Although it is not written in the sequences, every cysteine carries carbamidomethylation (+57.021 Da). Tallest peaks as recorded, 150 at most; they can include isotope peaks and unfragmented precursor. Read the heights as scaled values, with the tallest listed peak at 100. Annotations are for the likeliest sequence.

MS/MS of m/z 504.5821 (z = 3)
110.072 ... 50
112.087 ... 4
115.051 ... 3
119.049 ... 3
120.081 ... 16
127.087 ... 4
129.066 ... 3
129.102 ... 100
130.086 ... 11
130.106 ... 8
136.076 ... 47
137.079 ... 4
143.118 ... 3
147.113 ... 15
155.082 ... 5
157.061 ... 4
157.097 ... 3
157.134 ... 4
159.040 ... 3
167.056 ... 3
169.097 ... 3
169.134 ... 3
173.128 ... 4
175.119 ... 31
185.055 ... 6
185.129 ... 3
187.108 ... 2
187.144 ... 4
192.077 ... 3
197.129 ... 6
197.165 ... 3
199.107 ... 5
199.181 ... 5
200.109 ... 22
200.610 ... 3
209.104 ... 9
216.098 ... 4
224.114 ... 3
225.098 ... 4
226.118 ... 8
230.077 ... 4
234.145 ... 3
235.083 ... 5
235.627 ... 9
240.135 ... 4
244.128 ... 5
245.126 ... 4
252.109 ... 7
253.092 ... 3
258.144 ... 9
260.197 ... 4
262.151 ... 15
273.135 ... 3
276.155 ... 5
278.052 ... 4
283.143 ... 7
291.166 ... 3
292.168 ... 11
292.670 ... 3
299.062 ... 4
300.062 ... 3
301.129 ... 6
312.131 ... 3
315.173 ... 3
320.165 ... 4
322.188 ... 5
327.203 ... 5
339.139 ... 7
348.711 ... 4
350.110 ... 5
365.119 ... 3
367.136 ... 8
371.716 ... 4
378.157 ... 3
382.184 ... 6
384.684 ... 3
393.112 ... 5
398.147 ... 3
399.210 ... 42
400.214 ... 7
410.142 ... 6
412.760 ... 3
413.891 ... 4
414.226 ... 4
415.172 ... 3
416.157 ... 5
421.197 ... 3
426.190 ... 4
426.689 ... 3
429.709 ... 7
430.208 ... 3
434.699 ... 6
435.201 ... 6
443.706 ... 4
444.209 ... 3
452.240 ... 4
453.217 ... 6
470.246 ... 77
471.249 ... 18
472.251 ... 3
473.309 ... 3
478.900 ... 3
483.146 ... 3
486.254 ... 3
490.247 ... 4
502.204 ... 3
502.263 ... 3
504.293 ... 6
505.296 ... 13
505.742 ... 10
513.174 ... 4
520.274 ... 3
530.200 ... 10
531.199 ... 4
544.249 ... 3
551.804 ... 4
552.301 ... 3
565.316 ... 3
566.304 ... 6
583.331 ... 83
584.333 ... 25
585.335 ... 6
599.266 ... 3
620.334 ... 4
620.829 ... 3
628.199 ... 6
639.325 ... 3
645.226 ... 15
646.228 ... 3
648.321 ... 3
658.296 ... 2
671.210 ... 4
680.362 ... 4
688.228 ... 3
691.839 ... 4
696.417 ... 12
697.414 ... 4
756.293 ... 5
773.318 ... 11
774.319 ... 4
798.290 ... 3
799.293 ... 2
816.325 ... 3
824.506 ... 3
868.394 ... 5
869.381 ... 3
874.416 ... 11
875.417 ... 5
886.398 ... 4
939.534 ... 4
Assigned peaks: 175.119 (y1), 262.151 (y2), 399.210 (y3), 200.109 (y3++), 470.246 (y4), 235.627 (y4++), 583.331 (y5), 292.168 (y5++), 696.417 (y6), 348.711 (y6++), 824.506 (y7), 412.760 (y7++), 939.534 (y8), 551.804 (y9++), 620.334 (y10++), 413.891 (y10+++), 159.040 (b1), 410.142 (b3), 688.228 (b5), 816.325 (b6), 245.126 (y2-NH3), 382.184 (y3-NH3), 452.240 (y4-H2O), 453.217 (y4-NH3), 565.316 (y5-H2O), 566.304 (y5-NH3), 393.112 (b3-NH3), 671.210 (b5-NH3), 157.134 (int. LA-CO), 185.129 (int. LA), 209.104 (int. AH), 224.114 (int. NH-CO), 225.098 (int. HS), 244.128 (int. DK), 252.109 (int. NH), 273.135 (int. HY-CO), 301.129 (int. HY), 322.188 (int. LAH), 415.172 (int. NHY), 416.157 (int. HYD), 520.274 (int. YDKI), 530.200 (int. NHYD), 544.249 (int. HYDK), 110.072 (Imm-H), 112.087 (Imm-R-NH3), 136.076 (Imm-Y), 137.079 (Imm-Y isotope), 200.610 (y3++ isotope), 292.670 (y5++ isotope), 400.214 (y3 isotope), 414.226 (y10+++ isotope), 471.249 (y4 isotope), 472.251 (y4 2nd isotope), 531.199 (int. NHYD isotope), 552.301 (y9++ isotope), 584.333 (y5 isotope), 585.335 (y5 2nd isotope)
Possible sequences:
- (carb)-N(deam)NHYDKILAHSR - low
- (carb)-NN(deam)HYDKILAHSR - low
The site of the modification is ambiguous.
Species: Homo sapiens
Observed mass: 1510.724 Da

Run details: The biological source of the sample is Homo sapiens. Fragment ions were generated by HCD.